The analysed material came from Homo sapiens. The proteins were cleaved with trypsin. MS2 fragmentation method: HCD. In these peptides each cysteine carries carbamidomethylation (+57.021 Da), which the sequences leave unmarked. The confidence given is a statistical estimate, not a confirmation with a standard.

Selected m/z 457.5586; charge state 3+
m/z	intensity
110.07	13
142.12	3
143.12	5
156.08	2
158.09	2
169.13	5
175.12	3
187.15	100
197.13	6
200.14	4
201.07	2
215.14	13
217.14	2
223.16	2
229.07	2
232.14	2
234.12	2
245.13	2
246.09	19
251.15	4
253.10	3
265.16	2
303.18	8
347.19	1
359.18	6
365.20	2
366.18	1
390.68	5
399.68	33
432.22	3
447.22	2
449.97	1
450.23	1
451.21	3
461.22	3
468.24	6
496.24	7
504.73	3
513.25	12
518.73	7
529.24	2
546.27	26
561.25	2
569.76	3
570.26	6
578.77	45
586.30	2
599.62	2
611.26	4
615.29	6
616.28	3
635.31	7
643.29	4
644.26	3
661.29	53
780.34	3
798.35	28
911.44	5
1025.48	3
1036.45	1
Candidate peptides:
#1 TLMNLHN(+0.98)NEAGR (very strong, 99%)
Elemental formula: C55H91N19O20S
Calculated monoisotopic mass: 1369.6408 Da
Error: +9.6 ppm
Explained intensity: 85%
Backbone bonds with an ion: 11 of 11
Protein's organism: Homo sapiens
Observed mass: 1369.654 Da
Assignments:
y1 175.12
y2 232.14
y3 303.18
y4 432.22
y5 546.27
y6 661.29
y7 798.35
y7++ 399.68
y8 911.44
y9 1025.48
y9++ 513.25
y10++ 578.77
y11++ 635.31
b2 215.14
y1-NH3 158.09
y5-NH3 529.24
y6-H2O 643.29
y7-H2O 780.34
y7-H2O++ 390.68
y8-H2O++ 447.22
y9-NH3++ 504.73
y10-H2O++ 569.76
b2-H2O 197.13
b8-H2O++ 461.22
a2 187.15
internal LM-CO 217.14
internal LH-CO 223.16
internal LM 245.13
internal MN 246.09
internal LH 251.15
internal HN(+0.98) 253.10
internal LMN 359.18
internal NLH 365.20
internal LHN(+0.98) 366.18
internal MNLH 496.24
H immonium 110.07